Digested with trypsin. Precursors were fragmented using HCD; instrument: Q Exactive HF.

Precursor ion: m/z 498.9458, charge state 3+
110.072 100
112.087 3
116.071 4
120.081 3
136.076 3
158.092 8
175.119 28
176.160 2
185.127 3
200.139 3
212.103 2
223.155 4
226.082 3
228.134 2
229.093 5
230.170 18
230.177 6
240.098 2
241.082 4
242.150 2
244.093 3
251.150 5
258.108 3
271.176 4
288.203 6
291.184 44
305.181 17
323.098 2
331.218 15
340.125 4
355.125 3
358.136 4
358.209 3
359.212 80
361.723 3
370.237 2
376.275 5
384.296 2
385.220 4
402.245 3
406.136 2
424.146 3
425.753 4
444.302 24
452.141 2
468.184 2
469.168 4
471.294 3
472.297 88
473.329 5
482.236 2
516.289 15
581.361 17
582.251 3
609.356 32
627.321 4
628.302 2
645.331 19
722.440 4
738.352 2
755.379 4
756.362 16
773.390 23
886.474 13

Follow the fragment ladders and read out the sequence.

A precursor at m/z 498.9458 with charge 3+ means a neutral mass of 1493.816 Da.

y ions: C-terminus first, starting mass water plus a proton (19.018):
y1 175.119: +156.101 = R
y2 288.203: +113.084 = L/I
y3 402.245: +114.042 = N
y4 516.289: +114.044 = N
y5 645.331: +129.042 = E
y6 773.390: +128.059 = Q
y7 886.474: +113.084 = L/I
From the final y ion to the whole peptide (MH+): 608.35 = an unresolved gap

b series, reading in from the N-terminus, initial value a proton (1.007):
b1 359.212: +358.205 = E with the terminal +229.16
b2 472.297: +113.085 = L/I
b3 609.356: +137.059 = H
b4 722.440: +113.084 = L/I

This spectrum was matched to (tmt)-ELHLQENNIR, which has a computed mass of 1493.815 Da. Note that the steps do not separate L from I.

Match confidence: confident
Assignments:
imm. H 110.07
b2 472.30
b1 359.21
b3 609.36
y1 175.12
a2 444.30
y6 773.39
y5 645.33
tag ion 230.17
b3(2+) 305.18
a3 581.36
y6-NH3 756.36
y4 516.29
a1 331.22
y7 886.47
y1-NH3 158.09
y2 288.20
int. NN 229.09
int. LH 251.15
y6-H2O 755.38
y2-NH3 271.18
int. LH-CO 223.16
y3-NH3 385.22
b4 722.44
b5(2+) 425.75
int. ENN-H2O 340.13
int. ENN 358.14
y5-H2O 627.32
int. EN 244.09
y3 402.25
imm. R-NH3 112.09
int. QE 258.11
b4(2+) 361.72
int. EN-H2O 226.08
int. NI-CO 200.14
int. LQ 242.15
y5-NH3 628.30
int. NI 228.13
int. QE-H2O 240.10